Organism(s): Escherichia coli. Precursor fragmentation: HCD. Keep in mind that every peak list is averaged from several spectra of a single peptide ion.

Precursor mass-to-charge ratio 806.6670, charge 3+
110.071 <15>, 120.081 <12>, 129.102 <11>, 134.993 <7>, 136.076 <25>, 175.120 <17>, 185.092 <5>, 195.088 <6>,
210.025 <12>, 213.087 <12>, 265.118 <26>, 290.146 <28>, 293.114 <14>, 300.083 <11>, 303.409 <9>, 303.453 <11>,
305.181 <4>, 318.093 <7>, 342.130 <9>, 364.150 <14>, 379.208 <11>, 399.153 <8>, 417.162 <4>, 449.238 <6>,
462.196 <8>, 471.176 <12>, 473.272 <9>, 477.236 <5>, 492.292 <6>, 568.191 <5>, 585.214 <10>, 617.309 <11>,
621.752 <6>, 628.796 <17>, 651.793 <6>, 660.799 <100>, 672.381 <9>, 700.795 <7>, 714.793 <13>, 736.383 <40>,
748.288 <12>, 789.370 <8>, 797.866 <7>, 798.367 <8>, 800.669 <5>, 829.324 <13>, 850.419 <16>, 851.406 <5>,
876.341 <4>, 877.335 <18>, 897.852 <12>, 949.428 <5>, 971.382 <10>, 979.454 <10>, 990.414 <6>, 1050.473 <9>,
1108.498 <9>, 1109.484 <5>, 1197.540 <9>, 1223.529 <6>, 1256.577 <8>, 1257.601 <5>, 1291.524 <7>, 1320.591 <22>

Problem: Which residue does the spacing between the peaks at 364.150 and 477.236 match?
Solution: A residue mass of 113.084, that of leucine or isoleucine (L/I), matches the observed gap of 113.086.

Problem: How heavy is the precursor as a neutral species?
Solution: Subtract 1.00728 from the m/z and multiply the result by 3: 2416.979 Da.

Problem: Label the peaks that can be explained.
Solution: {"y2": 290.146, "y8": 877.335, "y1": 175.120, "immonium H": 110.071, "b3": 364.150, "b13^2": 714.793, "y16^2": 829.324, "immonium F": 120.081, "y7": 748.288, "y17^2": 897.852, "y18^2": 971.382, "y4": 462.196, "b12": 1291.524, "y9": 990.414, "y11^2": 621.752, "a4": 449.238, "b4": 477.236, "precursor-18^3": 800.669}

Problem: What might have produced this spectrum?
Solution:
1. FTDIFHGADGDDHIEGNDGN(+0.98)DR	confident, 98%

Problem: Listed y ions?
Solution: y1, y2, y4, y7, y8, y9, y11, y16, y17 and y18.